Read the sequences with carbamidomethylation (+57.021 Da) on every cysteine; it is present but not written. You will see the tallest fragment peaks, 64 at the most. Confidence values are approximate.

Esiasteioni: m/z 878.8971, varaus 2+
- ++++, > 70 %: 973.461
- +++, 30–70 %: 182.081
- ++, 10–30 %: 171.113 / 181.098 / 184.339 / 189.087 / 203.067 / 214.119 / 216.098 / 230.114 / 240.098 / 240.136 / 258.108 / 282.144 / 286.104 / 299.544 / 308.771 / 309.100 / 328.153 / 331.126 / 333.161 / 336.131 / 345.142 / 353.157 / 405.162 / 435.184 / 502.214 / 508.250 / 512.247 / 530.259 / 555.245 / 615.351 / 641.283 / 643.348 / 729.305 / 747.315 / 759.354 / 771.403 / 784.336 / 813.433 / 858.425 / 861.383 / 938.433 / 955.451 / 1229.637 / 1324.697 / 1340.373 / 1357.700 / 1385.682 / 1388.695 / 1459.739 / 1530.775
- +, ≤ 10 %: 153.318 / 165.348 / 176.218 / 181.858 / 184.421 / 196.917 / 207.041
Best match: KANTDIQSDPTTSDTY
Certainty: probable, 90%
Alternative assignments: none
PTMs: none; Theoretical neutral mass: 1755.7799 Da; Explained intensity: 35%; Backbone bonds with an ion: 6 of 15; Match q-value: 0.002; Source protein: Replication termination factor 2 (tads-1, O02209); Protein's organism: Caenorhabditis elegans; Peptide ends: one end was not made by the enzyme
Peak assignments: y1+ = 182.081, internal-NTD = 331.126, internal-TTSD = 405.162, internal-PTTSD = 502.214, b5-H2O+ = 512.247, b5+ = 530.259, a6+ = 615.351, b6+ = 643.348, b7+ = 771.403, y7+ = 784.336, b8+ = 858.425, b9-H2O+ = 955.451, b9+ = 973.461

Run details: Source organism: Caenorhabditis elegans. Experimental condition: strain: syp-4::ha(ie29); gfp::cosa-1(meIs8); genotype: HA-tagged SYP-4, GFP-tagged COSA-1; material: meiotic nuclei from germline; time: young adult (48 hours after L1); medium: peptone-enriched nematode growth medium with E. coli OP50; treatment: bait: anti-HA antibody (SYP-4::HA); extract: anti-HA immunoprecipitation, in-gel digestion. Digested with chymotrypsin.